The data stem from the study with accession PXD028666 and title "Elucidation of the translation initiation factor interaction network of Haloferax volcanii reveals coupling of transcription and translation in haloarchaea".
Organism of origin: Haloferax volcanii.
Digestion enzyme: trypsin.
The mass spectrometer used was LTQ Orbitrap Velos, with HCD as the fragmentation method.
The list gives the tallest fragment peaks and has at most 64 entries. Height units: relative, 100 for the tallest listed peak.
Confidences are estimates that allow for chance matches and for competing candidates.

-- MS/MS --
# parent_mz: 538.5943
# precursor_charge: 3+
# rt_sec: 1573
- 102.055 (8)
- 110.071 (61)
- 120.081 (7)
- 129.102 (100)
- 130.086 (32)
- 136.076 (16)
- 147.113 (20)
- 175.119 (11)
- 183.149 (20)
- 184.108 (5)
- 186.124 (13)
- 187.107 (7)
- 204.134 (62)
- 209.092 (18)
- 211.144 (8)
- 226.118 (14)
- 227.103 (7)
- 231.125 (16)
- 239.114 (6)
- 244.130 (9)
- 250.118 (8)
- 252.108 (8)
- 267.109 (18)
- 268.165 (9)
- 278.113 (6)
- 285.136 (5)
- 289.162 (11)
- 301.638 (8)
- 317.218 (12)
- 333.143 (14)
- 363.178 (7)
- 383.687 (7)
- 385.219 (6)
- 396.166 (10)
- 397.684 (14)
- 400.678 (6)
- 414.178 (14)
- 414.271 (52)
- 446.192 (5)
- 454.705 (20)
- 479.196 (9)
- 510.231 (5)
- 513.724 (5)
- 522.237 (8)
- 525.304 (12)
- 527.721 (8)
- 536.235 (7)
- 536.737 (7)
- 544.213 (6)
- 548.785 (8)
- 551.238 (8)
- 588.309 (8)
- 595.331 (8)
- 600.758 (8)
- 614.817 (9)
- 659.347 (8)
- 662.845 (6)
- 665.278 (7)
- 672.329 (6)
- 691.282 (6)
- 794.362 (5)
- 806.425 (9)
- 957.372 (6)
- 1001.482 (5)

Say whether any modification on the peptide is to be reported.
Modifications to report: none.

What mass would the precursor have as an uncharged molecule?
1612.761 Da, the result of (m/z minus 1.00728) times 3.

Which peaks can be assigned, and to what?
102.055  imm(E)
110.071  imm(H)
120.081  imm(F)
129.102  y1-H2O
130.086  y1-NH3
136.076  imm(Y)
147.113  y1
183.149  int. PL-CO
186.124  y2-H2O
187.107  y2-NH3
204.134  y2
211.144  int. PL
226.118  b2-H2O
227.103  b2-NH3
239.114  int. HE-CO
244.130  b2
250.118  int. NY-CO
252.108  int. HN
267.109  int. HE
268.165  int. PLG
278.113  int. NY
285.136  int. FH
317.218  y3
363.178  b3-H2O
396.166  int. HEF-H2O
397.684  b6(2+)
414.178  int. HEF
414.271  y4
446.192  b7-NH3(2+)
454.705  b7(2+)
510.231  b4
525.304  y5-H2O
527.721  b8-NH3(2+)
536.235  b8(2+)
536.737  b8(2+) isotope
544.213  int. HNYE
551.238  int. HEFH
600.758  b9(2+)
794.362  b6

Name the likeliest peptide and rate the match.
1. DKHEFHNYEPLGK 99%